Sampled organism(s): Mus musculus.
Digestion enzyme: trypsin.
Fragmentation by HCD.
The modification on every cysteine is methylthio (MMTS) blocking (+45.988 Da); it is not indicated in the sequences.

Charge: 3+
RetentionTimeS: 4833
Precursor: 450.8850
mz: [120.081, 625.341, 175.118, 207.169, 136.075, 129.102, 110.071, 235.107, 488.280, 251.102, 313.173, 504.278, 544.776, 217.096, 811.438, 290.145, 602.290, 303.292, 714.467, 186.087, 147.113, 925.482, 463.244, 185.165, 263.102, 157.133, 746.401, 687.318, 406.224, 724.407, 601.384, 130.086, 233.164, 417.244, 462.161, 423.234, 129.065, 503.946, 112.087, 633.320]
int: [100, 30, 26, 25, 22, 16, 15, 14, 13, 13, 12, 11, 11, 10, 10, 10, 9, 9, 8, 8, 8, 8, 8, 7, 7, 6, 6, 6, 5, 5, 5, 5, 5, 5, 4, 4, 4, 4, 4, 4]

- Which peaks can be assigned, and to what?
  [(175.12, "y1 +R"), (417.24, "y3 +IE"), (488.28, "y4 +A"), (625.34, "y5 +H"), (313.17, "y5++"), (724.41, "y6 +V"), (811.44, "y7 +S"), (406.22, "y7++"), (925.48, "y8 +N"), (463.24, "y8++"), (544.78, "y9++ +Y"), (602.29, "y10++ +D"), (263.10, "b2 +FD"), (235.11, "a2"), (110.07, "imm. H"), (112.09, "imm. R-NH3"), (120.08, "imm. F"), (136.08, "imm. Y")]

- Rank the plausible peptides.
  {"FDYNSVHAIER": 0.99}